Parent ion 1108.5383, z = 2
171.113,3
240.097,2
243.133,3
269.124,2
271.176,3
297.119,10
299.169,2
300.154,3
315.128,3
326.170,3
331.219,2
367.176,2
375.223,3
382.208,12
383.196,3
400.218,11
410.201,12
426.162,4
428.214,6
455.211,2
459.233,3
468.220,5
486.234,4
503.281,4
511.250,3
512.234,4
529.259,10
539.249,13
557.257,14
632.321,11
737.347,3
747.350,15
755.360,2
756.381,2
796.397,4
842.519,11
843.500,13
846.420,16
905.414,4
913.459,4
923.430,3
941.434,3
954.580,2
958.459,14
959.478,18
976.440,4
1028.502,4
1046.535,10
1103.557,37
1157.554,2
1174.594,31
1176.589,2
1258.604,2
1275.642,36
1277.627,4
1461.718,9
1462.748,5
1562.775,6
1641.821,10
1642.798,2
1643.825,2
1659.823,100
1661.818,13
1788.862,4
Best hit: EGAGLEPTWTAGSIVDEQVEK, probability 0.99
PTMs: none | Theoretical neutral mass: 2215.0645 Da | Error: -1.1 ppm | Intensity explained: 72% | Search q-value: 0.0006 | Source protein: GMP synthase [glutamine-hydrolyzing] (guaA, A0A0V8RS14) | Location: 186-206 | Protein's organism: Schaalia odontolytica | Measured neutral mass: 2215.062 Da | Peptide ends: one end was not made by the enzyme | Order not shown by the fragments: E1-G4, S13-I14, V19-K21
Peak annotations: 171.113 (internal-GL); 240.097 (b3-H2O); 243.133 (internal-LE); 297.119 (b4-H2O); 299.169 (internal-GAGL); 300.154 (internal-GLE); 315.128 (b4); 375.223 (y3); 400.218 (a5); 410.201 (b5-H2O); 428.214 (b5); 486.234 (internal-PTWT); 503.281 (y4); 529.259 (a6); 539.249 (b6-H2O); 557.257 (b6); 632.321 (y5); 737.347 (b8-H2O); 747.350 (y6); 755.360 (b8); 846.420 (y7); 923.430 (b9-H2O); 941.434 (b9); 1046.535 (y9); 1103.557 (y10); 1174.594 (y11); 1258.604 (y12-NH3); 1275.642 (y12); 1461.718 (y13); 1562.775 (y14); 1641.821 (y15-H2O); 1642.798 (y15-NH3); 1659.823 (y15); 1788.862 (y16)

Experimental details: Taxonomy: Schaalia odontolytica. Conditions of this sample: material: cell wall; medium: brain heart infusion (BHI) broth; time: 24 h growth; extract: mutanolysin-released cell wall proteins. Digested with trypsin. Source instrument: Orbitrap Fusion.